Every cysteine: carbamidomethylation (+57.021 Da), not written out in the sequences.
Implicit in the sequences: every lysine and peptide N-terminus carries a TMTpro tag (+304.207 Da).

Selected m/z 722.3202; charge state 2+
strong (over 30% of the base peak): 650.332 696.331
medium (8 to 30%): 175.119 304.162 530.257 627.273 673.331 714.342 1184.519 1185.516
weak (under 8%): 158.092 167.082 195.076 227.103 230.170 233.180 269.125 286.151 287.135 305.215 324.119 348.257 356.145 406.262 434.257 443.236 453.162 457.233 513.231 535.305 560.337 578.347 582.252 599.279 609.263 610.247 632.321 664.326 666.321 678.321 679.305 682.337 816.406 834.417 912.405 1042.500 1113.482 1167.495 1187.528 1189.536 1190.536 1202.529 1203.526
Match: ETDPS(+79.97)PEER - very high, 99%
Modified residues: phosphorylation on S5; Chemical formula: C50[13C]7H92N13[15N]2O26P; Calculated monoisotopic mass: 1442.6251 Da; Explained intensity: 70%; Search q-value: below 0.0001; Protein: Band 4.1-like protein 1 (EPB41L1, Q9H4G0); Organism: Homo sapiens; Order not fixed by the main ion series: P4-S5, P6-E7
Interpreted peaks: y1 +R at 175.119, y2 +E at 304.162, y4 +PE at 530.257, b1 +E at 434.257, b2 +T at 535.305, b3 +D at 650.332, y1-NH3 at 158.092, y2-H2O at 286.151, y2-NH3 at 287.135, y4-NH3 at 513.231, y5-H3PO4 at 599.279, y6-H3PO4 at 696.331, y8-H3PO4 at 912.405, b3-H2O at 632.321, b5-H3PO4 at 816.406, b7-H3PO4 at 1042.500, a1 at 406.262, precursor-H3PO4++ at 673.331, internal PE at 227.103, internal PEE at 356.145, cleaved tag at 305.215

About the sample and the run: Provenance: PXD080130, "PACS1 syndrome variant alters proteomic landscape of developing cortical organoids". Organism: Homo sapiens. Sample conditions: material: cortical organoids. Digestion protease: trypsin. Measured on Orbitrap Fusion Lumos (HCD).